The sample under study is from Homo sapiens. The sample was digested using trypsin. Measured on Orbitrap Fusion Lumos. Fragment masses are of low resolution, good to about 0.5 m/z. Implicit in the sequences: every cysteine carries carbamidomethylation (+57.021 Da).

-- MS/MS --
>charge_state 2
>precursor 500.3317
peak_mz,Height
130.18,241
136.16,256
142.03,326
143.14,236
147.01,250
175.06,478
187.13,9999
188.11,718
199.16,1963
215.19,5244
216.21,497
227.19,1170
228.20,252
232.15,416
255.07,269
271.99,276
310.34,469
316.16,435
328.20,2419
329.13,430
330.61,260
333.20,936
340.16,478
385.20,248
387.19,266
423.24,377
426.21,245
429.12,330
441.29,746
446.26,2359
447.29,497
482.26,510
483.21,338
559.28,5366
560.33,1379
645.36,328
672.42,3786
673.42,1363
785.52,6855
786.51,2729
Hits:
  TILIILTGR (0.99)
Modified residues: none
Precursor error: +0.0 ppm
Bonds covered: 7 of 8
Taxon: Homo sapiens
Neutral mass: 998.649 Da
Labelled peaks:
175.06 → y1
187.13 → a2
215.19 → b2
232.15 → y2
310.34 → b3-H2O
316.16 → y3-NH3
328.20 → b3
333.20 → y3
423.24 → b4-H2O
441.29 → b4
446.26 → y4
447.29 → y4+i
559.28 → y5
560.33 → y5+i
672.42 → y6
673.42 → y6+i
785.52 → y7
786.51 → y7+i